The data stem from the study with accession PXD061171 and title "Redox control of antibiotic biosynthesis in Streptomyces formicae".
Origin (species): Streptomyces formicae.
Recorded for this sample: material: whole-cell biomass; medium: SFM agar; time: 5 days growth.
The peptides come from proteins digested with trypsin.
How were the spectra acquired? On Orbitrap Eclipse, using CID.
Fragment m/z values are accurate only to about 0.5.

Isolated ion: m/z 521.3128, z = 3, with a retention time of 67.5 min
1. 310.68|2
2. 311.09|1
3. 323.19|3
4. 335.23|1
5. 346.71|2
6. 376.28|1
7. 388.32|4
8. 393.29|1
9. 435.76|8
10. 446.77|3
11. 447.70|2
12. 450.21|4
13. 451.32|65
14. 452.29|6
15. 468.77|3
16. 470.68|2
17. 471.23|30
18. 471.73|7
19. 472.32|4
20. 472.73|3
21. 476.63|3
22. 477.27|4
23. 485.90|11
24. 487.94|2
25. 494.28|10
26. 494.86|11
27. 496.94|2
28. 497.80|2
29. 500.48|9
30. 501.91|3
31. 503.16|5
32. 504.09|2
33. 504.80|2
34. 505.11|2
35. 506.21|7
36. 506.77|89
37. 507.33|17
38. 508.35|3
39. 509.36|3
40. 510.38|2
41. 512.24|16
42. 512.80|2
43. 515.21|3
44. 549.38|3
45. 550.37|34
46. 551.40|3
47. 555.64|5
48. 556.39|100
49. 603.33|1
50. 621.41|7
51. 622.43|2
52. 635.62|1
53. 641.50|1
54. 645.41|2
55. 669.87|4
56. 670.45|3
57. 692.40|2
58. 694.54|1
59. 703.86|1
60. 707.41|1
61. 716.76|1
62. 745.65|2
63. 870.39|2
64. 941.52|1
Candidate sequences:
1. (+304.21)-FSPAYAAVK(+304.21) 0.99
Modifications: a TMTpro tag on the N-terminus and a TMTpro tag on K9 | Formula: C62[13C]14H118N12[15N]4O18 | Matched intensity: 47% | Backbone bonds with an ion: 5 of 8 | From protein: NADH-dependent dihydrogenase (KY5_7291, A0A291QKS5) | Residues the ladder does not order: F1-S2, P3-Y5
Ion assignments:
| m/z | ion |
|---|---|
| 346.71 | y4^2 |
| 435.76 | b5^2 |
| 451.32 | y1 |
| 471.23 | b6^2 |
| 506.77 | b7^2 |
| 512.24 | y7^2 |
| 550.37 | y2 |
| 551.40 | y2 M+1 |
| 621.41 | y3 |
| 622.43 | y3 M+1 |